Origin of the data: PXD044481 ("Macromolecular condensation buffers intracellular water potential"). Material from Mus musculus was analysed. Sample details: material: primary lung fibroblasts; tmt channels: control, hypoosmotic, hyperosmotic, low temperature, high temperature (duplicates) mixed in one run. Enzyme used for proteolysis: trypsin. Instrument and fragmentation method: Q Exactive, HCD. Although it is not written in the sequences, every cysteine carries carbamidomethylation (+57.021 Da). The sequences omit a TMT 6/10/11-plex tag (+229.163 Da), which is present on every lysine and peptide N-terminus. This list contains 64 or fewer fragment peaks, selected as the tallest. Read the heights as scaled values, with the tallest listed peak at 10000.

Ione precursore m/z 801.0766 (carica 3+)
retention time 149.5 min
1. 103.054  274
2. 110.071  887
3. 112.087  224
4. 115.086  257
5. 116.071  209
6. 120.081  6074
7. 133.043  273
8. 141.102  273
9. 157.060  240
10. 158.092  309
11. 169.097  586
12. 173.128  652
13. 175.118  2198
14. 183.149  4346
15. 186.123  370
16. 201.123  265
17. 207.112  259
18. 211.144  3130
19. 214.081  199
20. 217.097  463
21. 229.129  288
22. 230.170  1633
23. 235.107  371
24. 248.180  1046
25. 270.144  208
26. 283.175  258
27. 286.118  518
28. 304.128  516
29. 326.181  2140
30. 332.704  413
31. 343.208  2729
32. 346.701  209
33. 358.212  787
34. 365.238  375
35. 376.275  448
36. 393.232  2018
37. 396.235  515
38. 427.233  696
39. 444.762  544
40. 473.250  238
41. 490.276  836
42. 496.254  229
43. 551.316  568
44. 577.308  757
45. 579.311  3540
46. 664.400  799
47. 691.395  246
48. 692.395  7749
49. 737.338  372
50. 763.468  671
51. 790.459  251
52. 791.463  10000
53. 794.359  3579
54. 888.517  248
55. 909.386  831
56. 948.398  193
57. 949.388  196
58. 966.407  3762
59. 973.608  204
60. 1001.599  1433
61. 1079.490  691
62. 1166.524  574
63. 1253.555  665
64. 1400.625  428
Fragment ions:
imm. R-NH3	112.087
imm. F	120.081
imm. C(cam)	133.043
internal PA-CO	141.102
y1-NH3	158.092
internal PA	169.097
internal SL-CO	173.128
y1	175.118
internal PI-CO	183.149
internal SL	201.123
internal FS-CO	207.112
internal PI	211.144
internal FS-H2O	217.097
y2-NH3	229.129
tag ion	230.170
internal FS	235.107
y3-NH3	326.181
y3	343.208
internal PIF	358.212
a1	365.238
b1	393.232
y4-NH3	473.250
y4	490.276
a2	551.316
y5	577.308
b2	579.311
a3	664.400
b3	692.395
y6	737.338
a4	763.468
b4	791.463
y7	794.359
b5	888.517
y8	909.386
y9-H2O	948.398
y9-NH3	949.388
y9	966.407
a6	973.608
b6	1001.599
y10	1079.490
y11	1166.524
y12	1253.555
y13	1400.625
Proposed sequence: YWLVPIFSSLGDGCSFPAR (prob. 99%)
Mods: only the fixed ones | Calculated monoisotopic mass: 2400.2139 Da | Precursor mass error: -2.5 ppm | From protein: Palmitoyltransferase ZDHHC20 (Zdhhc20, Q5Y5T1) | Location: 292-310 | Species: Mus musculus | Neutral mass: 2400.208 Da | Order not fixed by the main ion series: P17-A18